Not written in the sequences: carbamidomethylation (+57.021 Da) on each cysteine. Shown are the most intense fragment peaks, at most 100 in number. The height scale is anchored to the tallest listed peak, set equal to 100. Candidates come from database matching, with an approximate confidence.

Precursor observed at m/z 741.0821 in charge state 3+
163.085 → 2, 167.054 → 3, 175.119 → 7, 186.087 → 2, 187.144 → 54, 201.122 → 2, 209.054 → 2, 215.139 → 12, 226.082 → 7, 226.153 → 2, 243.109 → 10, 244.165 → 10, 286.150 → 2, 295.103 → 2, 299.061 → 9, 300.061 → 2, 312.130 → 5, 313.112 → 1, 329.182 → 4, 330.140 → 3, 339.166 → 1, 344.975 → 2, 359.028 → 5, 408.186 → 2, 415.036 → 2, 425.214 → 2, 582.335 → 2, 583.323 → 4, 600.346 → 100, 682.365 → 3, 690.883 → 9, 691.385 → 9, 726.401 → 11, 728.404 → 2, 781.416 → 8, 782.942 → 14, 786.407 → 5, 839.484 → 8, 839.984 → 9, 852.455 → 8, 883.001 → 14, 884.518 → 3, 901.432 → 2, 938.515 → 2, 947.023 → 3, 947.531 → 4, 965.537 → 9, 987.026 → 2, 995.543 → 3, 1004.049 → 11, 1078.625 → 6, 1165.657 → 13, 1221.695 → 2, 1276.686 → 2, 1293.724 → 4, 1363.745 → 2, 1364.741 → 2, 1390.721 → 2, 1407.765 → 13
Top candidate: TINQSLLAPLRLDADPSLQR
Confidence: near certain
PTMs: none | Formula: C96H165N29O31 | Monoisotopic mass: 2220.2226 Da | Precursor mass error: +0.8 ppm | Cleavages seen: 11 of 19 | Source protein: Keratin, type II cytoskeletal 7 (KRT7, P08729) | Location: 67-86 | Species: Homo sapiens | Observed mass: 2220.224 Da
Interpreted peaks: {"175.119": "y1", "600.346": "y5", "786.407": "y7", "901.432": "y8", "690.883": "y12 2+", "726.401": "y13 2+", "782.942": "y14 2+", "839.484": "y15 2+", "883.001": "y16 2+", "947.023": "y17 2+", "1004.049": "y18 2+", "215.139": "b2", "329.182": "b3", "286.150": "y2-NH3", "582.335": "y5-H2O", "583.323": "y5-NH3", "682.365": "y12-NH3 2+", "995.543": "y18-NH3 2+", "187.144": "a2", "201.122": "int SL", "243.109": "int NQ", "312.130": "int NQS-H2O", "330.140": "int NQS", "691.385": "y12 2+ iso1", "839.984": "y15 2+ iso1", "947.531": "y17 2+ iso1"}

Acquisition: The origin of the sample is Homo sapiens. Sample details: material: lung tissue; clinical group: lung squamous cell carcinoma tumor; method: label-free LC-MS/MS, Q Exactive, basic reversed-phase fractionation; fraction: bRPLC fraction 10. Fragmentation by HCD.